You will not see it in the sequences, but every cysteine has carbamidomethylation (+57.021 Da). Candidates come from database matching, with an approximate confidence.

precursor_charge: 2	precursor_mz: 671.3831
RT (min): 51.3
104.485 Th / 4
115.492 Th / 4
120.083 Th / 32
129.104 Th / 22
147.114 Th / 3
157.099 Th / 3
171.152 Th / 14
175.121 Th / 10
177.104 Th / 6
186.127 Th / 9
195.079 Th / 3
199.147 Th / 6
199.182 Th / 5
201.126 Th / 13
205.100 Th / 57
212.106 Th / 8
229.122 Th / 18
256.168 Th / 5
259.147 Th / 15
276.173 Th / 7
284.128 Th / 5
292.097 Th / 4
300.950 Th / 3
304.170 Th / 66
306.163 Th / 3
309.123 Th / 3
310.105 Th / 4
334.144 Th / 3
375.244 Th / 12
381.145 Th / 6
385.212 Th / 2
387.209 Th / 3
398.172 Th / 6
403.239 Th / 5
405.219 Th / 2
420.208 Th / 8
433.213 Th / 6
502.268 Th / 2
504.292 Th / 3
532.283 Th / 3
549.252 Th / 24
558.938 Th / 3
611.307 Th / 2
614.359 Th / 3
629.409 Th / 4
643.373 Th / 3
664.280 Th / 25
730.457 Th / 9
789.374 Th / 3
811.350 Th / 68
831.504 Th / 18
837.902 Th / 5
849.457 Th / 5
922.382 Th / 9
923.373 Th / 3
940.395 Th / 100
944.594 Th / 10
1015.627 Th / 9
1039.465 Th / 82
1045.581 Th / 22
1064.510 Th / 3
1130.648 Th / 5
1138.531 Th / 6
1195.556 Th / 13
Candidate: NPDALTTEIVLR
Probability: 90%
Competing matches: nothing close
PTMs: none | Calculated mass: 1340.7300 Da | Precursor error: +16.1 ppm | Intensity explained: 12% | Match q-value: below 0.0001 | Species: Carnobacterium divergens | Precursor neutral mass: 1340.752 Da | Residues whose order the peaks leave open: E8-L11
Matched peaks:
104.485 Th / 4 = ?
115.492 Th / 4 = ?
120.083 Th / 32 = ?
129.104 Th / 22 = ?
147.114 Th / 3 = ?
157.099 Th / 3 = ?
171.152 Th / 14 = ?
175.121 Th / 10 = y1
177.104 Th / 6 = ?
186.127 Th / 9 = ?
195.079 Th / 3 = b2-NH3
199.147 Th / 6 = ?
199.182 Th / 5 = ?
201.126 Th / 13 = ?
205.100 Th / 57 = ?
212.106 Th / 8 = b2
229.122 Th / 18 = ?
256.168 Th / 5 = ?
259.147 Th / 15 = ?
276.173 Th / 7 = ?
284.128 Th / 5 = ?
292.097 Th / 4 = ?
300.950 Th / 3 = ?
304.170 Th / 66 = ?
306.163 Th / 3 = ?
309.123 Th / 3 = b3-H2O
310.105 Th / 4 = b3-NH3
334.144 Th / 3 = ?
375.244 Th / 12 = ?
381.145 Th / 6 = b4-NH3
385.212 Th / 2 = ?
387.209 Th / 3 = ?
398.172 Th / 6 = b4
403.239 Th / 5 = ?
405.219 Th / 2 = ?
420.208 Th / 8 = ?
433.213 Th / 6 = ?
502.268 Th / 2 = ?
504.292 Th / 3 = ?
532.283 Th / 3 = ?
549.252 Th / 24 = ?
558.938 Th / 3 = ?
611.307 Th / 2 = ?
614.359 Th / 3 = y11++
629.409 Th / 4 = y5
643.373 Th / 3 = ?
664.280 Th / 25 = ?
730.457 Th / 9 = y6
789.374 Th / 3 = ?
811.350 Th / 68 = ?
831.504 Th / 18 = y7
837.902 Th / 5 = ?
849.457 Th / 5 = ?
922.382 Th / 9 = ?
923.373 Th / 3 = ?
940.395 Th / 100 = ?
944.594 Th / 10 = y8
1015.627 Th / 9 = y9
1039.465 Th / 82 = ?
1045.581 Th / 22 = ?
1064.510 Th / 3 = ?
1130.648 Th / 5 = y10
1138.531 Th / 6 = ?
1195.556 Th / 13 = ?
Looks chimeric with: FGVVEFDENMR, charge 2, m/z 671.82; its peaks: 205.100 = b2; 304.170 = b3; 306.163 = y2; 403.239 = b4; 420.208 = y3; 532.283 = b5; 549.252 = y4; 664.280 = y5; 811.350 = y6; 940.395 = y7; 1039.465 = y8; 1138.531 = y9; 1195.556 = y10

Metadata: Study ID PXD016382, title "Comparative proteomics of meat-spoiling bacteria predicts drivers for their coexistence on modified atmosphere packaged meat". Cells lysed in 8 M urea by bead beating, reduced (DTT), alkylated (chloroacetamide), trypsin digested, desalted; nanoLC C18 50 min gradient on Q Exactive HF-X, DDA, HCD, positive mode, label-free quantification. The proteins were cleaved with trypsin. Acquisition: HCD on Q Exactive HF-X.